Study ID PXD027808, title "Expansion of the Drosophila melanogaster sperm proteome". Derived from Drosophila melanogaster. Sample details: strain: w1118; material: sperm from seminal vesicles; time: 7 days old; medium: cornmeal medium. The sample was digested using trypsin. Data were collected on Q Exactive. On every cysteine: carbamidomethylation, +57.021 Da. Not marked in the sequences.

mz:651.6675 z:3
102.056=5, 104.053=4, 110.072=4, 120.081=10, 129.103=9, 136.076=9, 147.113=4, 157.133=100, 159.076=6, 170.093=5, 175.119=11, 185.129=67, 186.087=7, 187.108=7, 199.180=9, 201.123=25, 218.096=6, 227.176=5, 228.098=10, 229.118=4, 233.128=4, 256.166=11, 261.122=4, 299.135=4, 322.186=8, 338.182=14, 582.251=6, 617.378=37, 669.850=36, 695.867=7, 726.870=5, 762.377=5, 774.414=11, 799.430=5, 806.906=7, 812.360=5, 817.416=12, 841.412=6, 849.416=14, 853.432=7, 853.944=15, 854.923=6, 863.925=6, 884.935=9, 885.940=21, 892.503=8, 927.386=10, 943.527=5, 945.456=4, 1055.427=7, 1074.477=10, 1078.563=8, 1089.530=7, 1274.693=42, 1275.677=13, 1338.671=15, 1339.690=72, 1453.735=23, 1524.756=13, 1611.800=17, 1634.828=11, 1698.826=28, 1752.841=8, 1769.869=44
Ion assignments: 175.12 y1 | 322.19 y2 | 617.38 y5 | 892.50 y7 | 1078.56 y9 | 1338.67 y11 | 669.85 y11^2 | 726.87 y12^2 | 762.38 y13^2 | 849.42 y15^2 | 884.94 y16^2 | 185.13 b2 | 256.17 b3 | 943.53 y8-CH4SO | 1274.69 y11-CH4SO | 817.42 y15-CH4SO^2 | 157.13 a2 | 104.05 immonium M | 120.08 immonium F | 136.08 immonium Y
Peptide: ALASSANPYADM[Oxidation]KPVVFR
Estimated confidence: 99%
Calculated mass: 1951.9826 Da | Bond coverage: 10 of 17 | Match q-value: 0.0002 | Protein: Uncharacterized protein (CG2164, Q8IMJ2) | Position in protein: 690-707 | Organism: Drosophila melanogaster | Precursor neutral mass: 1951.981 Da